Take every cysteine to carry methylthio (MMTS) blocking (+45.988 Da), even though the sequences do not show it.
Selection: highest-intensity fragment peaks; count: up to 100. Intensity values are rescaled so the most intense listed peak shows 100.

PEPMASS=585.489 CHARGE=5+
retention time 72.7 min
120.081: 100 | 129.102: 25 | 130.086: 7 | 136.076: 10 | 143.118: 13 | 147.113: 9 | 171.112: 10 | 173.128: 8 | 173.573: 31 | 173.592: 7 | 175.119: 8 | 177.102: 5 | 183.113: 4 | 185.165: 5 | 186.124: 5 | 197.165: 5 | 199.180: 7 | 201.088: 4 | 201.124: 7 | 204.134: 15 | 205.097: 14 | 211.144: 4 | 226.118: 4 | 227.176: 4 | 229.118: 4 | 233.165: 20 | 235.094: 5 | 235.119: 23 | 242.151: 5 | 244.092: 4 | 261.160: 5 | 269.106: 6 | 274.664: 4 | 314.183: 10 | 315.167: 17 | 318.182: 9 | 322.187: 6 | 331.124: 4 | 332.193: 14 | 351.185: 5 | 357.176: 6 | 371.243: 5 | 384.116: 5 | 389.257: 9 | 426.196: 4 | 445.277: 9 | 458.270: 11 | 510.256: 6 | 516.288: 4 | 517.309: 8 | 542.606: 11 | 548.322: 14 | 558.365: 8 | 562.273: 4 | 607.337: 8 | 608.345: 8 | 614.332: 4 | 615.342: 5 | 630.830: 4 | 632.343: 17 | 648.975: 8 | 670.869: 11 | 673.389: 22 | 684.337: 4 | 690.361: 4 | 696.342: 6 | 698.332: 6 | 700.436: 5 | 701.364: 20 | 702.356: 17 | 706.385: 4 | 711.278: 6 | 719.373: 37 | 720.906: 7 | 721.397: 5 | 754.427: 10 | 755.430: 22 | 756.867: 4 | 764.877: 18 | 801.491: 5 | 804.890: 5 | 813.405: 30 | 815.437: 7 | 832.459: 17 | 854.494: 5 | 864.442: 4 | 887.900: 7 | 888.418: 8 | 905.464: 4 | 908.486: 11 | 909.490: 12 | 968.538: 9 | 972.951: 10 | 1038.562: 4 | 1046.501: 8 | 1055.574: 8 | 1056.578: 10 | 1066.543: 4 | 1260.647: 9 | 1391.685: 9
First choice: KFIQDSIFGLCPHMTEDNKDLIQGK (confidence 99%)
Modifications: only the fixed ones | Chemical formula: C128H203N33O39S3 | Matched intensity: 71% | Source protein: Protein disulfide-isomerase A3 (Pdia3, P27773) | Position in protein: 234-258 | Order taken from the database: K1-I3, G9-L10, T15-D17
Peak labels: 120.081 F immonium, 129.102 y1-H2O, 130.086 y1-NH3, 143.118 int. GL-CO, 147.113 y1, 171.112 int. GL, 173.128 int. SI-CO, 177.102 int. FG-CO, 183.113 int. SI-H2O, 186.124 b3-H2O²⁺, 199.180 int. LI-CO, 201.124 int. SI, 204.134 y2, 205.097 int. FG, 227.176 int. LI, 229.118 int. DL, 233.165 int. FI-CO, 235.119 int. PH, 242.151 int. IQ, 244.092 int. QD, 261.160 int. FI, 269.106 int. HM, 314.183 y3-H2O, 315.167 y3-NH3, 318.182 int. IFG, 331.124 int. QDS, 332.193 y3, 351.185 b6-H2O²⁺, 357.176 int. IQD, 371.243 b3-H2O, 384.116 int. CPH, 389.257 b3, 445.277 y4, 458.270 y8²⁺, 510.256 y13³⁺, 517.309 b4, 542.606 y14³⁺, 558.365 y5, 614.332 b5-H2O, 630.830 y11²⁺, 632.343 b5, 648.975 y17³⁺, 673.389 y6, 696.342 y12²⁺, 698.332 b12²⁺, 701.364 b6-H2O, 702.356 b6-NH3, 711.278 int. PHMTED, 719.373 b6, 764.877 y13²⁺, 801.491 y7, 804.890 y14-NH3²⁺, 813.405 y14²⁺, 815.437 b7-NH3, 832.459 b7, 887.900 y15²⁺, 972.951 y17²⁺, 1046.501 y18²⁺, 1260.647 y11, 1391.685 y12

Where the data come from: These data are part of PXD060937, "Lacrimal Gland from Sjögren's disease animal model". Sample origin: Mus musculus. Conditions of this sample: material: lacrimal gland; strain: BALB/c; health: healthy control; time: 38 weeks of age; extract: urea lysate, S-Trap tryptic digest. Cleavage enzyme: trypsin. The instrument was Orbitrap Fusion ETD, and the fragmentation method was HCD.